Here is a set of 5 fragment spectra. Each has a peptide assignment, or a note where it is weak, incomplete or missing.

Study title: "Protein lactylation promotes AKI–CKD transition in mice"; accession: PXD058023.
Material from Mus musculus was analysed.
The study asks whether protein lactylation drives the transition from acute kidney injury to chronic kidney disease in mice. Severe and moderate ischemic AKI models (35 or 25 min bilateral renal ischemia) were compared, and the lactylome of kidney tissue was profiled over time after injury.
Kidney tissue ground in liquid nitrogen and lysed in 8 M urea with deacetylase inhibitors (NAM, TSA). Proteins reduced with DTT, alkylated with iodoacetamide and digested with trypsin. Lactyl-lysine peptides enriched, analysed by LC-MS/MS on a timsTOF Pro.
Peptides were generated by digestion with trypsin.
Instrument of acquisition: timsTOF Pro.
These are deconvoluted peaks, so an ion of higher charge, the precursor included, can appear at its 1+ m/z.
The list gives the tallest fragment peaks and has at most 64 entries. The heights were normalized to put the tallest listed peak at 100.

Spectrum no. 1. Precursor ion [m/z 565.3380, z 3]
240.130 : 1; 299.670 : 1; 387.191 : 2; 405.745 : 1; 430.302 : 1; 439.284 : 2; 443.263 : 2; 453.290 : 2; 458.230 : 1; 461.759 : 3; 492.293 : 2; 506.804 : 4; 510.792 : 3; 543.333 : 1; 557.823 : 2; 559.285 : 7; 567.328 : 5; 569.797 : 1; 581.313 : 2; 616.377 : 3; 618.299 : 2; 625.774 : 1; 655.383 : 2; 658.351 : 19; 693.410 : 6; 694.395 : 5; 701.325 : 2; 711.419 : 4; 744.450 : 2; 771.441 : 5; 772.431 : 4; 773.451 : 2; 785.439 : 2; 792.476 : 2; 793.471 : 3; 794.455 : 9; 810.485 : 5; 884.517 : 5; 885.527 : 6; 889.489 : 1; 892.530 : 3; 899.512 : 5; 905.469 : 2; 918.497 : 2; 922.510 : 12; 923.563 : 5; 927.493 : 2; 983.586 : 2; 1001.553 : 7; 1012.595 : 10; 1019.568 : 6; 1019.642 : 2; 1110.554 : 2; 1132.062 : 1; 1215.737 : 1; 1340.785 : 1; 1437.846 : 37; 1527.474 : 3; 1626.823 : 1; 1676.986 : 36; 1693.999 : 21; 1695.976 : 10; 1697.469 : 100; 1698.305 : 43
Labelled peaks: 240.13 = b2-NH3; 299.67 = b5^2; 405.75 = b7^2; 453.29 = b8-H2O^2; 458.23 = y4; 492.29 = y9^2; 559.29 = y5; 581.31 = b5-NH3; 658.35 = y6; 693.41 = b6-H2O; 694.40 = b6-NH3; 711.42 = b6; 771.44 = y7; 792.48 = b7-H2O; 793.47 = b7-NH3; 810.49 = b7; 884.52 = y8; 923.56 = b8; 983.59 = y9; 1019.64 = b9-NH3; 1340.79 = y12; 1437.85 = y13; 1694.00 = prec
Proposed sequence: QKPPFLVLLVTSSHK, probability 99%
Intensity explained: 31%
Bonds covered: 9 of 14
Taxon: Mus musculus
Order not shown by the fragments: Q1-K2, P4-F5, S12-K15

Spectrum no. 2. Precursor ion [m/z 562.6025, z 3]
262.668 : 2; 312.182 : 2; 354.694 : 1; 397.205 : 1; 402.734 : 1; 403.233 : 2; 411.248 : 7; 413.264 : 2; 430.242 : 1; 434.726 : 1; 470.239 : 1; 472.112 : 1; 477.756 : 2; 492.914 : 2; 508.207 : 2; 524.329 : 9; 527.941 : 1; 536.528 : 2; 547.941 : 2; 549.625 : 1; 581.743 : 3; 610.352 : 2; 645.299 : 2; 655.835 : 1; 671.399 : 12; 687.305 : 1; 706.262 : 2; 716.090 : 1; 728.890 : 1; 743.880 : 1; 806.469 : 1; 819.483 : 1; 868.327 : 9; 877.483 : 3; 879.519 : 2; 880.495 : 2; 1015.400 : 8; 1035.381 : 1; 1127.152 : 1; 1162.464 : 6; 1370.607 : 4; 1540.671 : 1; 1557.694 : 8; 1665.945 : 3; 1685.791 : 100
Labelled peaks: 262.67 = y4^2; 312.18 = y2; 411.25 = y3; 508.21 = b7^2; 524.33 = y4; 581.74 = b8^2; 671.40 = y5; 868.33 = b6; 1015.40 = b7; 1162.46 = b8; 1540.67 = y11-NH3; 1557.69 = y11; 1685.79 = prec
Proposed sequence: KWC(+57.02)DDYFFIVHR, probability 99%
Intensity explained: 76%
Bonds covered: 6 of 11
Taxon: Mus musculus
Order not shown by the fragments: W2-Y6, H11-R12

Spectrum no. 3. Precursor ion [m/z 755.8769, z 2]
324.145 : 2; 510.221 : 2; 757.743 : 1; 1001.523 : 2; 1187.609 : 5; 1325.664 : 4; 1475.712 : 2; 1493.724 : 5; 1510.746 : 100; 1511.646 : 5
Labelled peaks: 324.15 = b2; 510.22 = b3; 1001.52 = y9; 1187.61 = y10; 1510.75 = prec
Proposed sequence: WHWSSGSLFLYK, probability 60%

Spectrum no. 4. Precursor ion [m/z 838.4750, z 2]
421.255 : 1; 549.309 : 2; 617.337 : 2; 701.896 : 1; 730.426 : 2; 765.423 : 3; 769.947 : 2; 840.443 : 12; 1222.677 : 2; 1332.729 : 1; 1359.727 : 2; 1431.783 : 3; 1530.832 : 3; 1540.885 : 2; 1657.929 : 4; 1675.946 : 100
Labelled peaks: 421.26 = b4; 549.31 = b5; 617.34 = y5; 730.43 = y6; 765.42 = b13^2; 769.95 = y13^2; 1222.68 = b10; 1359.73 = b11; 1675.95 = prec
Proposed sequence: HGILQFLHIYHAVK, probability 90%
Intensity explained: 81%
Bonds covered: 8 of 13
Order not shown by the fragments: G2-L4, F6-H8, A12-V13

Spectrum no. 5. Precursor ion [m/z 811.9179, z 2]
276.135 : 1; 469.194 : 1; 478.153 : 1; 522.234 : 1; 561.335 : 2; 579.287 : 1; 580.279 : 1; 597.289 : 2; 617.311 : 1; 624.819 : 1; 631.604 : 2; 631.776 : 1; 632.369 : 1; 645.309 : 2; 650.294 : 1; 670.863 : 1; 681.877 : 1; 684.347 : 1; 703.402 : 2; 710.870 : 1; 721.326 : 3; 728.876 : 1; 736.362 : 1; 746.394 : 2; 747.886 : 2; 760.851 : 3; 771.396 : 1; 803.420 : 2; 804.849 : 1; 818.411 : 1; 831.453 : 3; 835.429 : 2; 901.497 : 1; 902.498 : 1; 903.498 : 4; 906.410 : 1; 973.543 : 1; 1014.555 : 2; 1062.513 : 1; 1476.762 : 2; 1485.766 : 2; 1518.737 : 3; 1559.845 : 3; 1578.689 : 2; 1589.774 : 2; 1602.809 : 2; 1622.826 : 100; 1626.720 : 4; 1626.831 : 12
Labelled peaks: 276.14 = b3; 522.23 = b5; 561.34 = y5; 624.82 = y12^2; 632.37 = y6; 650.29 = b6; 703.40 = y7; 721.33 = b7; 803.42 = prec-NH3^2; 831.45 = y8; 902.50 = y9; 973.54 = y10; 1062.51 = b11; 1622.83 = prec
Proposed sequence: FAGVM(+15.99)QAAQAASISVR, probability 90%
Intensity explained: 63%
Bonds covered: 9 of 15
Taxon: Mus musculus
Order not shown by the fragments: F1-G3, S12-R16